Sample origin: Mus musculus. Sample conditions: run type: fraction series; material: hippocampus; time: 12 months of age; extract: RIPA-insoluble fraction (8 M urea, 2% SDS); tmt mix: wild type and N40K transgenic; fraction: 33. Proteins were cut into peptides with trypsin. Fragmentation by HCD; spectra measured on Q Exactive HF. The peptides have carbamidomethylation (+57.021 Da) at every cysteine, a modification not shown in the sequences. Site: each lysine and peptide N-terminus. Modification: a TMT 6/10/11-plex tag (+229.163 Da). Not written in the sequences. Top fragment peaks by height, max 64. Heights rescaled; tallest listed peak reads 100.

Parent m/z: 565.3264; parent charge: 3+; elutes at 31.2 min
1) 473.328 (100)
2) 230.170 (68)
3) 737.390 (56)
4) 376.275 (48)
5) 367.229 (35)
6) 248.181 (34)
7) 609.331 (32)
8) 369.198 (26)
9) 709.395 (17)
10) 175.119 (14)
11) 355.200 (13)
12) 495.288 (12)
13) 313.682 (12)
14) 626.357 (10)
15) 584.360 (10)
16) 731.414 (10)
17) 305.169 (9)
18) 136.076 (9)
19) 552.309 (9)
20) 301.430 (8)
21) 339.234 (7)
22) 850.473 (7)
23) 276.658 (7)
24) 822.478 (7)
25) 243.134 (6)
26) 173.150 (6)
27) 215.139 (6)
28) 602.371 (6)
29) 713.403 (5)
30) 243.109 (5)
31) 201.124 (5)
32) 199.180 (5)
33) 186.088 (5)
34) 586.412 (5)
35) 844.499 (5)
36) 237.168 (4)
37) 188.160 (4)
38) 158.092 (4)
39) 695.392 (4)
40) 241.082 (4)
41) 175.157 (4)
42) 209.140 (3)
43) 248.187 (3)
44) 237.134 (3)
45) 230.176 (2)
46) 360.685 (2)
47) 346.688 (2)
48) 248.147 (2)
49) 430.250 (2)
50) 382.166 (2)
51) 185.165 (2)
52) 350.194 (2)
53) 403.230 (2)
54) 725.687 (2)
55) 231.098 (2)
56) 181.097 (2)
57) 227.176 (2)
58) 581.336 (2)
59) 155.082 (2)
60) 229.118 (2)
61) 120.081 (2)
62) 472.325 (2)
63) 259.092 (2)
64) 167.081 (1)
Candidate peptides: {"HQGGQLLEEPK": "99%"}
Calculated monoisotopic mass: 1692.9565 Da
Precursor error: +0.5 ppm
Share of listed intensity explained: 76%
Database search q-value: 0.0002
Source protein: Netrin receptor UNC5D (Unc5d, Q8K1S2)
Protein positions: 732-742
Explained peaks:
376.275 y1
473.328 y2
237.168 y2²⁺
602.371 y3
731.414 y4
844.499 y5
367.229 b1
495.288 b2
248.147 b2²⁺
552.309 b3
276.658 b3²⁺
609.331 b4
305.169 b4²⁺
737.390 b5
369.198 b5²⁺
850.473 b6
584.360 y3-H2O
713.403 y4-H2O
360.685 b5-NH3²⁺
339.234 a1
581.336 a4
709.395 a5
822.478 a6
158.092 internal QG-CO
186.088 internal QG
199.180 internal LL-CO
215.139 internal LE-CO
227.176 internal LL
231.098 internal EE-CO
241.082 internal EE-H2O
243.109 internal QGG
243.134 internal LE
259.092 internal EE
230.170 cleaved tag